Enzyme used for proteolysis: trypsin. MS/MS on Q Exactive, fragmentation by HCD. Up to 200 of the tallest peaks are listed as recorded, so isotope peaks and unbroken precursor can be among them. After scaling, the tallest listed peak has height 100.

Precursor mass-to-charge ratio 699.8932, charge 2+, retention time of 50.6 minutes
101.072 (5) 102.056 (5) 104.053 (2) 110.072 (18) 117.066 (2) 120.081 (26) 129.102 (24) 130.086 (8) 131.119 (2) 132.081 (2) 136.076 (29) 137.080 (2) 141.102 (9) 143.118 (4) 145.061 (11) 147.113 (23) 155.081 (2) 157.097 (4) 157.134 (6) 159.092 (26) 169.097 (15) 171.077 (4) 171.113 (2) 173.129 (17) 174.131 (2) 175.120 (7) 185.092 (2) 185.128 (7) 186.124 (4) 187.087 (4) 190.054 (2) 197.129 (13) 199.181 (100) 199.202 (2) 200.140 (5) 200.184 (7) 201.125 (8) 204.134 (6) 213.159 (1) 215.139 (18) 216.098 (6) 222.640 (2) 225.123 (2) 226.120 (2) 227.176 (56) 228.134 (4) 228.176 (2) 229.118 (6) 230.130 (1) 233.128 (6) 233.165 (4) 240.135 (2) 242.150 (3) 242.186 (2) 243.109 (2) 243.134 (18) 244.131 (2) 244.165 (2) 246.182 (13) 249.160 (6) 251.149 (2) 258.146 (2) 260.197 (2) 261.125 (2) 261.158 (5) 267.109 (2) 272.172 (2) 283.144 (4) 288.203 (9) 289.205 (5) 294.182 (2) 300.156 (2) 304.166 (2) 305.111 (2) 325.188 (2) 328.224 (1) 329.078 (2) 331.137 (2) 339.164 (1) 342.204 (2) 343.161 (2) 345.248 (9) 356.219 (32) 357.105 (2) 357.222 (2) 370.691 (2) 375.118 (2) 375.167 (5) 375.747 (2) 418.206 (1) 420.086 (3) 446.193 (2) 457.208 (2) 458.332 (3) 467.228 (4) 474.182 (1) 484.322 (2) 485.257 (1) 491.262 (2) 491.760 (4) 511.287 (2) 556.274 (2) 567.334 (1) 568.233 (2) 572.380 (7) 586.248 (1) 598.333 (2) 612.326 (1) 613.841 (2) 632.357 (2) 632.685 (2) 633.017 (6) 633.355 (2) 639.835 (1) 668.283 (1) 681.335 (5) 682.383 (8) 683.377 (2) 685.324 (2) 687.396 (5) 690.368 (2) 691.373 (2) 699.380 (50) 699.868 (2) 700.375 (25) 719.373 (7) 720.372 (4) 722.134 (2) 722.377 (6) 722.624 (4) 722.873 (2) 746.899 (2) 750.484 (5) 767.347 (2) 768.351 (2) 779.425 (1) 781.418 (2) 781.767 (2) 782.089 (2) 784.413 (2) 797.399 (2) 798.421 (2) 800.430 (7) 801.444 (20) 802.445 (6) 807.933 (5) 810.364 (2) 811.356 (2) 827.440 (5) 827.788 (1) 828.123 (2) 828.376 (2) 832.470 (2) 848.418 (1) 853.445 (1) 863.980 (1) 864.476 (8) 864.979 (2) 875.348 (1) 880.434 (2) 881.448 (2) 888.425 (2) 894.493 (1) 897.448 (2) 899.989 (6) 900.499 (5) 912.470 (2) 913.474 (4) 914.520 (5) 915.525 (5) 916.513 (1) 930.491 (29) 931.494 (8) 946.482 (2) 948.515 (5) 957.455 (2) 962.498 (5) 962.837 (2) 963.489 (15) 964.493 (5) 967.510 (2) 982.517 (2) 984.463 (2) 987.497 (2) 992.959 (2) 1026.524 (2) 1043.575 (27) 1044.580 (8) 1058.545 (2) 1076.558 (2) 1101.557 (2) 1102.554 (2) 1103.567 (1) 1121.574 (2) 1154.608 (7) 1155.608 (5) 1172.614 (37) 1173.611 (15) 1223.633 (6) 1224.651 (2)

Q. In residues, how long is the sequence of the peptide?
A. 12 amino acid residues.

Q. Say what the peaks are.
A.
mz,ion
147.113,y1
246.182,y2
345.248,y3
458.332,y4
572.380,y5
687.396,y6
801.444,y7
930.491,y8
1043.575,y9
1172.614,y10
227.176,b2
356.219,b3
598.333,b5
129.102,y1-H2O
130.086,y1-NH3
784.413,y7-NH3
912.470,y8-H2O
913.474,y8-NH3
1154.608,y10-H2O
199.181,a2
328.224,a3
200.140,int NL-CO
213.159,int LV
215.139,int IE-CO
225.123,int IE-H2O
228.134,int NL
243.134,int IE
343.161,int DNL
457.208,int NDNL
485.257,int IEIE
102.056,immonium E
200.184,a2+i
357.222,b3+i
802.445,y7+i
931.494,y8+i
1044.580,y9+i
1155.608,y10-H2O+i
1173.611,y10+i

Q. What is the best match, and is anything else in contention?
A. LIEIENDNLVVK
Conf.: confident, 99%
Next best: none close